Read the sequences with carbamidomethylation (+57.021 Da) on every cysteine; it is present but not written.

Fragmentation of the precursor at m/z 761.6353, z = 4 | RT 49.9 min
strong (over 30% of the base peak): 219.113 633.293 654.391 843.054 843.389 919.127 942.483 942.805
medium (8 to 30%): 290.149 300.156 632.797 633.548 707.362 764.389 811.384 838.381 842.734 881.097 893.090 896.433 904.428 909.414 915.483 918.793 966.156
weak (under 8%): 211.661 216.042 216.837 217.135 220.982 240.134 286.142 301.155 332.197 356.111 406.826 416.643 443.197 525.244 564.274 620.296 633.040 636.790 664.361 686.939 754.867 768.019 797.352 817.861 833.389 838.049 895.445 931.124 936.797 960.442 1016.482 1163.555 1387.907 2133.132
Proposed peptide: FAALDNEEEDKEEEIIKEKEPPKQGK
Est. probability: 60%
Precursor neutral mass: 3042.512 Da
Labelled peaks: b2 219.113 | b3 290.149 | internal ALD 300.156 | y3 332.197 | y6 654.391 | y22(3+) 881.097 | y23(3+) 918.793 | y24(3+) 942.483 | y25(3+) 966.156

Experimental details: Species of origin: Homo sapiens. Recorded for this sample: strain: LoVo. The digesting enzyme was trypsin. The fragmentation method was HCD.